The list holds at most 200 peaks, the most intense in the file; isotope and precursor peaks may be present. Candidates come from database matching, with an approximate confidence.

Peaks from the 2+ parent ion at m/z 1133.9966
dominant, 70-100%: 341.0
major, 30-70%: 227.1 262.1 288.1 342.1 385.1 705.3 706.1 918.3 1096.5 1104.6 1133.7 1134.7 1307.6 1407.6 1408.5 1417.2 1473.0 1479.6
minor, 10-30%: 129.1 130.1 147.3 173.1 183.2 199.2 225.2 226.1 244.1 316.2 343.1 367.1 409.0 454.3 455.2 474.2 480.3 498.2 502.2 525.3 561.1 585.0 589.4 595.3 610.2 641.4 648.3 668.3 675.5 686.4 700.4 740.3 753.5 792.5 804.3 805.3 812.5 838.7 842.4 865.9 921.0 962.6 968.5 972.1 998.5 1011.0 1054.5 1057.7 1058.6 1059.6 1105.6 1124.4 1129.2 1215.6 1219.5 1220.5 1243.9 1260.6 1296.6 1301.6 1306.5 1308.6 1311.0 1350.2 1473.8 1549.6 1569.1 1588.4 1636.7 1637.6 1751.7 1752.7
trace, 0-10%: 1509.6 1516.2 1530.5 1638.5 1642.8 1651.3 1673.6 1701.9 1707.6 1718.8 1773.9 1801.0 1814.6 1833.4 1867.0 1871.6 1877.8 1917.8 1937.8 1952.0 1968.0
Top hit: EWSIDSAATSDWNVGSSPDSR
Reliability: 99%
Other contenders: none
Chemical formula: C95H139N27O38
Monoisotopic mass: 2265.9774 Da
Error: +0.5 ppm
Source protein: Low molecular weight phosphotyrosine protein phosphatase (acp1.S, Q8UWG4)
Organism: Xenopus laevis
Peak annotations: y(2)-H2O (244.1), y(2) (262.1), a(2) (288.1), b(2) (316.2), b(3)-H2O (385.1), y(4) (474.2), b(4)-H2O (498.2), y(5) (561.1), y(11)²⁺ (610.2), y(6) (648.3), y(7) (705.3), y(8) (804.3), b(8)-H2O (842.4), y(9) (918.3), y(10) (1104.6), y(10) isotope (1105.6), y(11) (1219.5), y(11) isotope (1220.5), y(12) (1306.5), y(13) (1407.6), y(15) (1549.6), y(16) (1636.7), y(16) isotope (1637.6), y(17) (1751.7), y(17) isotope (1752.7), y(19) (1952.0)

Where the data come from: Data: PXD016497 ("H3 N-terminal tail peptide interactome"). Taxonomy: Xenopus laevis. Sample conditions: material: egg extract; extract: biotinylated H3.3 N-terminal tail peptide pull-down, streptavidin beads. Enzyme: trypsin. Spectra from Orbitrap Fusion, fragmentation method HCD. Fragment m/z values are accurate only to about 0.5.